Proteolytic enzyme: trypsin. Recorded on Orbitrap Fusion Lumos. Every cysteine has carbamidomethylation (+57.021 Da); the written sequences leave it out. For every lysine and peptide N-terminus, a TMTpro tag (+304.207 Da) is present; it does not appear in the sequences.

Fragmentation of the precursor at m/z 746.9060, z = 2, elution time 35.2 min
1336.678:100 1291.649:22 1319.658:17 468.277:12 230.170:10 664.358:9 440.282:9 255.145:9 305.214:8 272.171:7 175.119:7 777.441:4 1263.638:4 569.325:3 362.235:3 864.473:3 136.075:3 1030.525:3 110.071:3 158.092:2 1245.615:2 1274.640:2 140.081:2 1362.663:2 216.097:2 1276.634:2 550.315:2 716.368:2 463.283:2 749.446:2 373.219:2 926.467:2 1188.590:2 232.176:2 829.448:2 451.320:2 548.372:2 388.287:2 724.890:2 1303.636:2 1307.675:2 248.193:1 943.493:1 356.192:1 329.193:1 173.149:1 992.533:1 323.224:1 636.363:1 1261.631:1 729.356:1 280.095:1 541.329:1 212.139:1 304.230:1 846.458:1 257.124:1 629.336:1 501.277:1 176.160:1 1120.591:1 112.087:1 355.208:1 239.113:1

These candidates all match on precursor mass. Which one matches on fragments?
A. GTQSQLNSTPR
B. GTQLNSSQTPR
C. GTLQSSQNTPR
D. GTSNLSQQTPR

Which one? D, GTSNLSQQTPR. Compare the matched b and y ions: 7 for A, 9 for B, 7 for C and 17 for D.

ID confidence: very strong
Fragment annotation: 175.12 is y1 | 272.17 is y2 | 373.22 is y3 | 501.28 is y4 | 629.34 is y5 | 716.37 is y6 | 829.45 is y7 | 943.49 is y8 | 1030.53 is y9 | 362.24 is b1 | 463.28 is b2 | 550.32 is b3 | 664.36 is b4 | 777.44 is b5 | 864.47 is b6 | 992.53 is b7 | 1120.59 is b8 | 158.09 is y1-NH3 | 255.15 is y2-NH3 | 355.21 is y3-H2O | 356.19 is y3-NH3 | 926.47 is y8-NH3 | 846.46 is b6-H2O | 636.36 is a4 | 749.45 is a5 | 112.09 is Imm-R-NH3 | 305.21 is cleaved tag